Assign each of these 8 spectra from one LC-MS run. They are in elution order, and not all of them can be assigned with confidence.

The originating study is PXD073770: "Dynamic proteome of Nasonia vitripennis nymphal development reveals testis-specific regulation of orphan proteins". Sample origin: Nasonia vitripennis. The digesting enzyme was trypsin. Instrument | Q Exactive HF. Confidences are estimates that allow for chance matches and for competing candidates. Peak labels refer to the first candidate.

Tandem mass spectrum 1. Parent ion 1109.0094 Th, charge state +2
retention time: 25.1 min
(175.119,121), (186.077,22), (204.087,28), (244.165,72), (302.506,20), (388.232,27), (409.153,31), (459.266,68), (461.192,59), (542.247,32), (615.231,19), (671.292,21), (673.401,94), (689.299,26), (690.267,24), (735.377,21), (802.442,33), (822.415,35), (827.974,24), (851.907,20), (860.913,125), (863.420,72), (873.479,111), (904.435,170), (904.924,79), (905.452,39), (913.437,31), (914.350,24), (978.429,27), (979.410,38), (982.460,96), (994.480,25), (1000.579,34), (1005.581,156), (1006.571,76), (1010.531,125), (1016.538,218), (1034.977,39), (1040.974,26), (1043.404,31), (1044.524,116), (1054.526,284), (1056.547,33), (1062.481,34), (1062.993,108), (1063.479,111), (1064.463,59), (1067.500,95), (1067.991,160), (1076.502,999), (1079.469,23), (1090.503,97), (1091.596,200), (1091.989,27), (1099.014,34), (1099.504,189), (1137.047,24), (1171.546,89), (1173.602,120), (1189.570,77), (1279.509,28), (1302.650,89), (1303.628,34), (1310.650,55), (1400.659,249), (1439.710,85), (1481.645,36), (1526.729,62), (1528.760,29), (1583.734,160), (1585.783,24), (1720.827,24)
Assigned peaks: 175.119: y1; 388.232: y3; 459.266: y4; 673.401: y6; 802.442: y7; 873.479: y8; 1010.531: y9; 1173.602: y10; 1302.650: y11; 1439.710: y12; 1526.729: y13; 1583.734: y14; 1720.827: y15; 860.913: y15++; 904.435: y16++; 1034.977: y18++; 409.153: b3; 690.267: b6; 914.350: b8; 1043.404: b9; 851.907: y15-H2O++; 615.231: b5-H2O; 1076.502: prec-CH4SO++; 1099.504: prec-H2O++
Peptide: M(ox)NFSHGSHEYHAETIANVR at M+1
Chance of being right: 99%
Other possibilities: none close
Chemical formula: C94H138N30O31S; Bonds covered: 15 of 18; Observed mass: 2216.004 Da (M+1 peak); Order taken from the database: N2-F3, T14-I15, N17-V18

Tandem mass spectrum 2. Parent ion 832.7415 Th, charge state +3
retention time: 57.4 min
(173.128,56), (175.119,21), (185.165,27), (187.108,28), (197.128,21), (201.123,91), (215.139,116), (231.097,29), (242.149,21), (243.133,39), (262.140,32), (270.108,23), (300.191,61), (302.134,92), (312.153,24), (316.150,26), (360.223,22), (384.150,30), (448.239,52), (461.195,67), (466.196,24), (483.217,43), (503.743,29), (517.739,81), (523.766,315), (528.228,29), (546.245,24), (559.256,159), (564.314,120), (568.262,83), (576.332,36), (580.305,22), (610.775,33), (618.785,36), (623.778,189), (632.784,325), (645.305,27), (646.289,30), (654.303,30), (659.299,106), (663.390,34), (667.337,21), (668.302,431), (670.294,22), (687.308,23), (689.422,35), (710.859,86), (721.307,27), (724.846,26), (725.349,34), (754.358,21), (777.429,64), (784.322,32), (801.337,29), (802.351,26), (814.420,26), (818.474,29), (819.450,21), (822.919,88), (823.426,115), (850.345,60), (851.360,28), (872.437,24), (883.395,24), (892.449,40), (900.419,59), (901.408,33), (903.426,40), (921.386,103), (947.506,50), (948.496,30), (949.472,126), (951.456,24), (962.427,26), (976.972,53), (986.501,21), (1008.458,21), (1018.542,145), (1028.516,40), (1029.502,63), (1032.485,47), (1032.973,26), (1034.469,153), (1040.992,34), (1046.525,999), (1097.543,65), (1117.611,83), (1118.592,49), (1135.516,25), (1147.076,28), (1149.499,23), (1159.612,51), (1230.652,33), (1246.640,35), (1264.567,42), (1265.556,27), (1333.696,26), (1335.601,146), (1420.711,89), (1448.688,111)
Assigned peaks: 360.223: y3; 564.314: y5; 663.390: y6; 777.429: y7; 892.449: y8; 949.472: y9; 1046.525: y10; 523.766: y10++; 1159.612: y11; 580.305: y11++; 1230.652: y12; 187.108: b2; 316.150: b3; 721.307: b6; 850.345: b7; 921.386: b8; 461.195: b8++; 1034.469: b9; 517.739: b9++; 1135.516: b10; 568.262: b10++; 1264.567: b11; 632.784: b11++; 1335.601: b12; 668.302: b12++; 1448.688: b13; 724.846: b13++; 1028.516: y10-H2O; 1029.502: y10-NH3; 814.420: y16-NH3++; 559.256: b10-H2O++; 623.778: b11-H2O++; 659.299: b12-H2O++; 197.128: int. LT-H2O; 215.139: int. LT; 231.097: int. TE; 270.108: int. PGD; 302.134: int. TEA; 384.150: int. PGDN; 483.217: int. PGDNV; 725.349: b13++ iso1
Peptide: SVEMHHEALTEALPGDNVGFNVK at M+2
Chance of being right: 99%
Other possibilities: none close
Chemical formula: C108H168N30O36S; Bonds covered: 16 of 22; Observed mass: 2495.203 Da (M+2 peak); Order taken from the database: S1-V2, M4-H6, G19-F20, N21-K23

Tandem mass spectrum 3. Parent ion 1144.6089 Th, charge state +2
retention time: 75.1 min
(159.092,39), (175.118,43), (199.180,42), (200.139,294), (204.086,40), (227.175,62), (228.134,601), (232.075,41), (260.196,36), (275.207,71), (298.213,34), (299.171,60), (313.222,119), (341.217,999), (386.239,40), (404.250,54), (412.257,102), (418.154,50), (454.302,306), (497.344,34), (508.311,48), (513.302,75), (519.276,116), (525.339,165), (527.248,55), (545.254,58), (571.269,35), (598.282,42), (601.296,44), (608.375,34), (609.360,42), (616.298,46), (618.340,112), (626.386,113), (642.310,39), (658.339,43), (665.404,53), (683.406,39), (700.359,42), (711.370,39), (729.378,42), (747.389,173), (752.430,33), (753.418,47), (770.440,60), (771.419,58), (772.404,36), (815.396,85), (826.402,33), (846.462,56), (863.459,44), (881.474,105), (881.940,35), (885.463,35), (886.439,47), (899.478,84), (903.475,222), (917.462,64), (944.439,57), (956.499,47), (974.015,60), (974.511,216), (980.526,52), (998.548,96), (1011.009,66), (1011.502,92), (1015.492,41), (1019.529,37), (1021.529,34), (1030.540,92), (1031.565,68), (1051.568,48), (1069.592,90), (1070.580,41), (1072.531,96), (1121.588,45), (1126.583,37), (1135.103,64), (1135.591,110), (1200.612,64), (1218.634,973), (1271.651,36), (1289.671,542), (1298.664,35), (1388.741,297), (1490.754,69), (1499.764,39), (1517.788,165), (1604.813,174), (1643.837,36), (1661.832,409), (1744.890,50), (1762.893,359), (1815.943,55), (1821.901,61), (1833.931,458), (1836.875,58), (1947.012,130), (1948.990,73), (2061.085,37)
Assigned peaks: 275.207: y2; 404.250: y3; 519.276: y4; 618.340: y5; 747.389: y6; 846.462: y7; 903.475: y8; 974.511: y9; 1121.588: y10; 1218.634: y11; 1289.671: y12; 1388.741: y13; 1517.788: y14; 1604.813: y15; 1661.832: y16; 1762.893: y17; 881.940: y17++; 1833.931: y18; 917.462: y18++; 1947.012: y19; 974.015: y19++; 1030.540: y20++; 228.134: b2; 341.217: b3; 454.302: b4; 525.339: b5; 626.386: b6; 683.406: b7; 770.440: b8; 899.478: b9; 998.548: b10; 1069.592: b11; 386.239: y3-H2O; 729.378: y6-H2O; 885.463: y8-H2O; 956.499: y9-H2O; 1200.612: y11-H2O; 1271.651: y12-H2O; 1499.764: y14-H2O; 1643.837: y16-H2O; 1744.890: y17-H2O; 508.311: b5-NH3; 608.375: b6-H2O; 609.360: b6-NH3; 665.404: b7-H2O; 752.430: b8-H2O; 753.418: b8-NH3; 881.474: b9-H2O; 1051.568: b11-H2O; 200.139: a2; 313.222: a3; 497.344: a5; 1135.103: prec-H2O++; 1135.591: prec-NH3++; 199.180: int. IL-CO; 227.175: int. IL; 298.213: int. LIA; 601.296: int. PFAGVE
Peptide: NILIATGSEVAPFAGVEVDEKK at M+1
Chance of being right: 99%
Other possibilities: none close
Chemical formula: C102H167N25O34; Bonds covered: 19 of 21; Observed mass: 2287.203 Da (M+1 peak); Order taken from the database: N1-I2

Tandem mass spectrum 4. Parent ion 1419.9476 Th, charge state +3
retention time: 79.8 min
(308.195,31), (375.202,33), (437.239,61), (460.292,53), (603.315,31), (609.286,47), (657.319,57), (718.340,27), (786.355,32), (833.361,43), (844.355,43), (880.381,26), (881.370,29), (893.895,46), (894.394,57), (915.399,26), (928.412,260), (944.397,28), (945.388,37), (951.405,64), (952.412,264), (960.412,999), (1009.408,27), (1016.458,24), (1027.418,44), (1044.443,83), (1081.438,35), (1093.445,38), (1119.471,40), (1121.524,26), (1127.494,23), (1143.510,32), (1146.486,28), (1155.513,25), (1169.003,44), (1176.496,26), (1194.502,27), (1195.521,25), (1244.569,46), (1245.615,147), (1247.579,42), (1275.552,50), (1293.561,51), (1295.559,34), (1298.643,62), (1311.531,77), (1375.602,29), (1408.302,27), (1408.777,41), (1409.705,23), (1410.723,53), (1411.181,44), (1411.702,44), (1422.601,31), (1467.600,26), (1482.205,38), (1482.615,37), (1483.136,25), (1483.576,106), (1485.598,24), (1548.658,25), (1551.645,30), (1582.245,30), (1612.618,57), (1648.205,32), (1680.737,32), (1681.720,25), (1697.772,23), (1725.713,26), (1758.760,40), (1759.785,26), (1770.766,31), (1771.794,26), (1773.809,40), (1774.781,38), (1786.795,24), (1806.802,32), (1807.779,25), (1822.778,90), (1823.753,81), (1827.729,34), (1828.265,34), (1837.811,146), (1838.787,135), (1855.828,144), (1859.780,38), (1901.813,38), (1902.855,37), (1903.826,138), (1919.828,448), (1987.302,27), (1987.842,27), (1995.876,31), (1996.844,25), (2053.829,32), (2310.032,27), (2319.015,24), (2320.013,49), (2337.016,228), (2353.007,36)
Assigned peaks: 881.370: y7; 952.412: y8; 1081.438: y9; 1311.531: y11; 1483.576: y13; 1612.618: y14; 1725.713: y15; 1822.778: y16; 1919.828: y17; 960.412: y17++; 603.315: b6; 718.340: b7; 833.361: b8; 1093.445: b10; 1194.502: b11; 1293.561: b12; 1422.601: b13; 1551.645: b14; 1119.471: b20++; 2337.016: b21; 1169.003: b21++; 1146.486: y10-CH4SO; 1758.760: y16-CH4SO; 1901.813: y17-H2O; 928.412: y17-CH4SO++; 951.405: y17-H2O++; 944.397: b9-H2O; 1176.496: b11-H2O; 1275.552: b12-H2O; 2319.015: b21-H2O; 2320.013: b21-NH3; 308.195: int. PPL; 375.202: int. GLGF; 437.239: int. PPLE; 609.286: int. PPLEGD
Peptide: LGLGFDDDEMTVEEEKADNEVPPLEGDTEEASRM(ox)EEVD at M+2
Chance of being right: 90%
Other possibilities: none close
Chemical formula: C175H271N43O76S2; Bonds covered: 18 of 37; Observed mass: 4256.821 Da (M+2 peak); Order taken from the database: L1-D6, E9-M10, E15-E20, G26-D27, T28-E29, S32-D38

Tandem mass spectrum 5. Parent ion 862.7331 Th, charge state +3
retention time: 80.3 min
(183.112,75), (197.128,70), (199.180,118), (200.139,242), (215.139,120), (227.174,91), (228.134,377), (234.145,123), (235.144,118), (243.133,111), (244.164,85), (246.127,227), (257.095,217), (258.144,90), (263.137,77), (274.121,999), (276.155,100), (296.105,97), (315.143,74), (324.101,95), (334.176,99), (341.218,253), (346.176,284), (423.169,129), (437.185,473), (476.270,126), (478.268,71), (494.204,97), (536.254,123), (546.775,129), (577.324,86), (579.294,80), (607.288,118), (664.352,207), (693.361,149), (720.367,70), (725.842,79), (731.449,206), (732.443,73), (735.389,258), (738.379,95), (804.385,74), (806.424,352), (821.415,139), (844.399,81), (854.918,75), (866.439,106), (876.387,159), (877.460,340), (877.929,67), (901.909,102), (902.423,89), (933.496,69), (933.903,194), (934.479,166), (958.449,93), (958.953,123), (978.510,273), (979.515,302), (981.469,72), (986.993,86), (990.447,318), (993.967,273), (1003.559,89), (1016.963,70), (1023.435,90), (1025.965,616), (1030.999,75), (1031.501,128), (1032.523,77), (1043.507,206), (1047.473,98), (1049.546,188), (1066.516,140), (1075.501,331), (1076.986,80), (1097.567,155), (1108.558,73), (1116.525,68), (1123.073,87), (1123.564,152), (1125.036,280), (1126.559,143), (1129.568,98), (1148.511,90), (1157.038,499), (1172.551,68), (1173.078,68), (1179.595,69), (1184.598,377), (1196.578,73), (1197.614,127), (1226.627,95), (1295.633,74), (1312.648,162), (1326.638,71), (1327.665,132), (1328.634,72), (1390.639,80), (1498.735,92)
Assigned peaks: 276.155: y2; 476.270: y4; 577.324: y5; 664.352: y6; 735.389: y7; 806.424: y8; 877.460: y9; 978.510: y10; 1049.546: y11; 1196.578: y12; 876.387: y16++; 933.903: y17++; 990.447: y18++; 1025.965: y19++; 1075.501: y20++; 1157.038: y21++; 274.121: b2; 437.185: b3; 536.254: b4; 607.288: b5; 720.367: b6; 258.144: y2-H2O; 1032.523: y11-NH3; 901.909: y17-CH4SO++; 958.449: y18-CH4SO++; 993.967: y19-CH4SO++; 1016.963: y19-H2O++; 1125.036: y21-CH4SO++; 1148.511: y21-NH3++; 246.127: a2; 579.294: a5; 215.139: int. LE-CO; 235.144: int. YV-CO; 243.133: int. LE; 263.137: int. YV; 296.105: int. C(cam)Y-CO; 324.101: int. C(cam)Y; 334.176: int. YVA; 423.169: int. C(cam)YV; 494.204: int. C(cam)YVA; 958.953: y18-CH4SO++ iso1; 979.515: y10 iso1
Peptide: LC(cam)YVALDFEQEM(ox)ATAAASTSLEK with a sodium ion in place of a proton (+21.982 Da); the site is not settled
Chance of being right: 90%
Other possibilities: none close
Observed mass: 2585.177 Da

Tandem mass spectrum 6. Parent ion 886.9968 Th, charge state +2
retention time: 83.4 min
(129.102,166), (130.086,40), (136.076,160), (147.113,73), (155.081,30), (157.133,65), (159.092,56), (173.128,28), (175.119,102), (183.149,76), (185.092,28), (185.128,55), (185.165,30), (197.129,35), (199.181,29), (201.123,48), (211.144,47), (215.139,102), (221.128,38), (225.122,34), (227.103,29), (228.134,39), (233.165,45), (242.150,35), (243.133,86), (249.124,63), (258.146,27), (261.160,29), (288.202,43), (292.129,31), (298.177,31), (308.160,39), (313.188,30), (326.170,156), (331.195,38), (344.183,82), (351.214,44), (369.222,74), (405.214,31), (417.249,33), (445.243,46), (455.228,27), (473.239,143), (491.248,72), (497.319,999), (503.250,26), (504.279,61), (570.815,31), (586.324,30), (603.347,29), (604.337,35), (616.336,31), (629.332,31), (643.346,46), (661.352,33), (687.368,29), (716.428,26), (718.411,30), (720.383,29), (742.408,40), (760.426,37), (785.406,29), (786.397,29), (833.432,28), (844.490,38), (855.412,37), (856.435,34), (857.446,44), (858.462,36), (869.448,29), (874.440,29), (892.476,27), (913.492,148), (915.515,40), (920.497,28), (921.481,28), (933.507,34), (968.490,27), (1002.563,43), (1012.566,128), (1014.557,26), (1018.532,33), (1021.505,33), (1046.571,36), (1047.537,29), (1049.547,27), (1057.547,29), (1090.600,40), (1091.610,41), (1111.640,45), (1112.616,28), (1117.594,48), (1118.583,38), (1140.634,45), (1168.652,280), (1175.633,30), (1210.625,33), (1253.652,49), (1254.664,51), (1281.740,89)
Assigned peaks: 147.113: y1; 497.319: y4; 913.492: y8; 1012.566: y9; 1111.640: y10; 1168.652: y11; 1281.740: y12; 243.133: b2; 344.183: b3; 491.248: b4; 604.337: b5; 661.352: b6; 760.426: b7; 1047.537: b10; 129.102: y1-H2O; 130.086: y1-NH3; 225.122: b2-H2O; 326.170: b3-H2O; 473.239: b4-H2O; 586.324: b5-H2O; 643.346: b6-H2O; 742.408: b7-H2O; 215.139: a2; 221.128: int. TF-CO; 233.165: int. FI-CO; 249.124: int. TF; 261.160: int. FI; 313.188: int. GVVG; 351.214: int. PPR; 417.249: int. FIGV
Peptide: ELTFIGVVGMLDPPRK at M+1
Chance of being right: 99%
Other possibilities: none close
Chemical formula: C81H134N20O22S; Bonds covered: 10 of 15; Observed mass: 1771.979 Da (M+1 peak); Order taken from the database: E1-L2, G9-M10, L11-D12, P13-R15

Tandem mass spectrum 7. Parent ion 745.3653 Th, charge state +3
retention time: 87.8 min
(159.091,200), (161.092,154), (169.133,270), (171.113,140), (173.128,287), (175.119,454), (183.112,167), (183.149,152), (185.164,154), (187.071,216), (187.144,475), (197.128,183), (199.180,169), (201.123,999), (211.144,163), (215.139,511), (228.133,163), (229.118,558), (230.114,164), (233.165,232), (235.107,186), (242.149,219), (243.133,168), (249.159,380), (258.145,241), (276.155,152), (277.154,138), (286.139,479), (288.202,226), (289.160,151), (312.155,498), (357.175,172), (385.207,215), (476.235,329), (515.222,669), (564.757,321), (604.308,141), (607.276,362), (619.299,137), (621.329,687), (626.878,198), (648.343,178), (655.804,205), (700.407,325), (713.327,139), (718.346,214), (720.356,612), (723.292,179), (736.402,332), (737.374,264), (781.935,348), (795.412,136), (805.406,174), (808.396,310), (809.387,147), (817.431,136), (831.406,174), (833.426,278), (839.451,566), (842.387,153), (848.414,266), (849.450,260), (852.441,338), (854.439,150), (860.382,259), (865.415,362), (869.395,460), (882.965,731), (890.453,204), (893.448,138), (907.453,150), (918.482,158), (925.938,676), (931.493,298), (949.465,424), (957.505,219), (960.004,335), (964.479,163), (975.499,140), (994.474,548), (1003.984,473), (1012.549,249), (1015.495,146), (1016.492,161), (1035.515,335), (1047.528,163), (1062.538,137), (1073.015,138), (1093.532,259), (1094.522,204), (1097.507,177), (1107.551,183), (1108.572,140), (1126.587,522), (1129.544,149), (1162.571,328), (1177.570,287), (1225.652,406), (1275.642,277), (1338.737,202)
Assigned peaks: 276.155: y2; 476.235: y4; 607.276: y5; 720.356: y6; 848.414: y7; 949.465: y8; 1177.570: y10; 277.154: b2; 860.382: b7; 258.145: y2-H2O; 249.159: a2
Peptide: LYDTYGFPVDLTQLMAEEK at M+1
Chance of being right: 90%
Other possibilities: none close
Chemical formula: C102H153N21O33S; Bonds covered: 9 of 18; Observed mass: 2233.074 Da (M+1 peak); Order taken from the database: L1-Y2, D3-F7, P8-V9, D10-L11, A16-E17, E18-K19

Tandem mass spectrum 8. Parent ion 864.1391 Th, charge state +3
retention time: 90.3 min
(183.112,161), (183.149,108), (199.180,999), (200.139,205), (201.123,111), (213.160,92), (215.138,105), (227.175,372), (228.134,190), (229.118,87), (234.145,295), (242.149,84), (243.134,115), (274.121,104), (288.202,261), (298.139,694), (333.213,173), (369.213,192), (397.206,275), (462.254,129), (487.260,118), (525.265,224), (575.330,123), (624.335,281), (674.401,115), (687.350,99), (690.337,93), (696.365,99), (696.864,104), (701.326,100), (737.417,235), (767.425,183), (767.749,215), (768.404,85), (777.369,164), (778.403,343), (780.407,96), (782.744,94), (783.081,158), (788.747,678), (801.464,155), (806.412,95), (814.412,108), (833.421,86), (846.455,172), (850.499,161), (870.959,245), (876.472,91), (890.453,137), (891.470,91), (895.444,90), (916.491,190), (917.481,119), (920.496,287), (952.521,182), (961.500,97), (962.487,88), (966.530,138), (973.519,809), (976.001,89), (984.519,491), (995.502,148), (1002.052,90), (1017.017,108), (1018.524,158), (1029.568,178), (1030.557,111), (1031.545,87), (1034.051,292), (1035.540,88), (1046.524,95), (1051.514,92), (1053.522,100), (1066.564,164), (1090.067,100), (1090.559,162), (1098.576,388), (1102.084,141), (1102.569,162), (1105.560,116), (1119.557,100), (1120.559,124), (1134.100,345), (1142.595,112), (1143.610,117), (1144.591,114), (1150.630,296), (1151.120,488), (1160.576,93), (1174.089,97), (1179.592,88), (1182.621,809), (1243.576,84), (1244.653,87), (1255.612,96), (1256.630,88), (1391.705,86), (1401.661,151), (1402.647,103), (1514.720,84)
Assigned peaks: nothing assigned
Peptide: no confident match
Observed mass: 2589.395 Da